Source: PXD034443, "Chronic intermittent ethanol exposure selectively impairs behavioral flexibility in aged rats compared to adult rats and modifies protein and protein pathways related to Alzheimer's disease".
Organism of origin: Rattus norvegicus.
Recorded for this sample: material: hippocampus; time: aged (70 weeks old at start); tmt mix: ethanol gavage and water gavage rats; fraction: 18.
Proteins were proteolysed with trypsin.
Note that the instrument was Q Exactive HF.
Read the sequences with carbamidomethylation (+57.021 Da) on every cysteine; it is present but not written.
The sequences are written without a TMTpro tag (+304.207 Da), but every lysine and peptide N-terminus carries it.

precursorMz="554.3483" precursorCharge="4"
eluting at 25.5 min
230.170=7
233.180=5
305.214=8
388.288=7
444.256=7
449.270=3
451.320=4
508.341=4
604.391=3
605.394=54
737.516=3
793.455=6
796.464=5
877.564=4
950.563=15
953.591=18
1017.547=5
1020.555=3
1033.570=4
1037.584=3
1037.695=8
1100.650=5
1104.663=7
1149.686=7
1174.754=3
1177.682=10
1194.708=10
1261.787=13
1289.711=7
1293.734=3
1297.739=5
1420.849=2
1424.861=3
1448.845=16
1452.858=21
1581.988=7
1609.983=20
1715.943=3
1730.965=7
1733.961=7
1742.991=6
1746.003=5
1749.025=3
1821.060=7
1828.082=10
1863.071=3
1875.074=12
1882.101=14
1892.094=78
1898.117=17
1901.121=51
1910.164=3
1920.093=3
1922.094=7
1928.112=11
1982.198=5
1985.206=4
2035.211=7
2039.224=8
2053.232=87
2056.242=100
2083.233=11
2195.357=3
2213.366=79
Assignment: KTDSHKPGK
Conf.: almost certain, 99%
Molecular formula: C74[13C]28H172N18[15N]8O26 | Calculated monoisotopic mass: 2213.3638 Da | Precursor mass error: +0.1 ppm | Explained intensity: 18% | Source protein: Histone H2A (H2ac21, A6K356) | Location: 120-128 | Protein's organism: Rattus norvegicus | Precursor neutral mass: 2213.364 Da | Stretches of unproven order: T2-D3
Peak annotations:
ion	m/z
y(1)	451.32
y(2)	508.34
y(3)	605.39
y(4)	1037.70
y(5)	1174.75
y(6)	1261.79
b(1)	737.52
b(3)	953.59
b(5)	1177.68
b(6)	1609.98
a(5)	1149.69
a(6)	1581.99
tag ion	305.21